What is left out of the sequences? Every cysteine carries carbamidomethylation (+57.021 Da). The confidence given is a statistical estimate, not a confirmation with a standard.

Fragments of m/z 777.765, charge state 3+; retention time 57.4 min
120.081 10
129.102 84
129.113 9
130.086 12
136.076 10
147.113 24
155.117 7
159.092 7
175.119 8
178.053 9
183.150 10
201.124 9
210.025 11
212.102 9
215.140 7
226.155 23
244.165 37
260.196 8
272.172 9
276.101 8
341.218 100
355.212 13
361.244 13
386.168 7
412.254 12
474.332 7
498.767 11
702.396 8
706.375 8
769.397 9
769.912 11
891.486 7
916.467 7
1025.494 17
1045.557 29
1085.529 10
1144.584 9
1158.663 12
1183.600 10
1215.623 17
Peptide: KVAGM[Oxidation]AKPNM[Oxidation]IISVNGDVITIK
Confidence: probable
Competing matches: -
PTMs: oxidation on M5 and oxidation on M10
Formula: C101H179N27O31S2
Calculated mass: 2330.2702 Da
Explained intensity: 27%
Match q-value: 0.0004
Protein match: Fatty acid-binding protein, adipocyte (FABP4, P15090)
Location: 32-53
Protein's organism: Homo sapiens
Assignments: [(129.102, "y1-H2O"), (147.113, "y1"), (361.244, "y3"), (1158.663, "y11"), (130.086, "y1-NH3"), (260.196, "y2"), (702.396, "b7"), (474.332, "y4")]

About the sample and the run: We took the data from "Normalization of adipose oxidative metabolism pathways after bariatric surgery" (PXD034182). Sample: Homo sapiens. Experimental condition: material: subcutaneous abdominal adipose tissue; clinical group: morbid obesity; time: baseline (at surgery). Cleaved with trypsin. Precursors were fragmented using HCD; instrument: Q Exactive HF.